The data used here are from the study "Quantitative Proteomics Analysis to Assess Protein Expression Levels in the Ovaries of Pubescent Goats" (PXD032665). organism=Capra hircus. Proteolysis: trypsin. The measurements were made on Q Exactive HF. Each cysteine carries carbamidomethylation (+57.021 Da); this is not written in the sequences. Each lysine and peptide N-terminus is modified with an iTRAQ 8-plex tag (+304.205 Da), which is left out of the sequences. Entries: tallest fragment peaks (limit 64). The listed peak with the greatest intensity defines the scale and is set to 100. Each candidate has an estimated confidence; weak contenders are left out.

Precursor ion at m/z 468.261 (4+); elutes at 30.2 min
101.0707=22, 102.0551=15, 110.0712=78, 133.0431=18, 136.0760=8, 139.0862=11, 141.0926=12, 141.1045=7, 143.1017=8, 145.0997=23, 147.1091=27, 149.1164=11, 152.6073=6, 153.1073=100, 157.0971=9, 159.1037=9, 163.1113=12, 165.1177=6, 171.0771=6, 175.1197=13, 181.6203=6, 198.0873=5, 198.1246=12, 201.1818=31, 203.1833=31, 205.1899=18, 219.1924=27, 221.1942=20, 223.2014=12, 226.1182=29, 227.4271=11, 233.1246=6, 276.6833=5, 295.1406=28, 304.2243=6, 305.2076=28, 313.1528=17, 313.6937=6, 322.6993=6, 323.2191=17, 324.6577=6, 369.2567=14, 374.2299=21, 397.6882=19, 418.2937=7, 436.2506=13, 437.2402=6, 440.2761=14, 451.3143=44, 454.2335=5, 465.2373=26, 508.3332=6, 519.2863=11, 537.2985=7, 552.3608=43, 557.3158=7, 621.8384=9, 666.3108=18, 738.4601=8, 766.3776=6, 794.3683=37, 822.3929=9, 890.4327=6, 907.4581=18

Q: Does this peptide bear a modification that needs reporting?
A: No reportable modification.

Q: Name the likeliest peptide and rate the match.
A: {"CSNQLPQSVTK": "99%"}

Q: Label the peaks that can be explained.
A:
y(1) 451.3143
y(2) 552.3608
y(2)(2+) 276.6833
y(4) 738.4601
b(1) 465.2373
b(3) 666.3108
b(4) 794.3683
b(5) 907.4581
b(5)-NH3 890.4327
a(1) 437.2402
a(4) 766.3776
imm Q 101.0707
imm C(cam) 133.0431
tag ion 305.2076

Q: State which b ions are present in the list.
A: b1, b3, b4 and b5.

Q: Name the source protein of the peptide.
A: Fibrillin-1 (A0A8C2NW57), residues 345 to 355 (shared; other genes: 1).

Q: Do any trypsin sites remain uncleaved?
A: Zero.

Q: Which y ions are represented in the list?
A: y1, y2 and y4.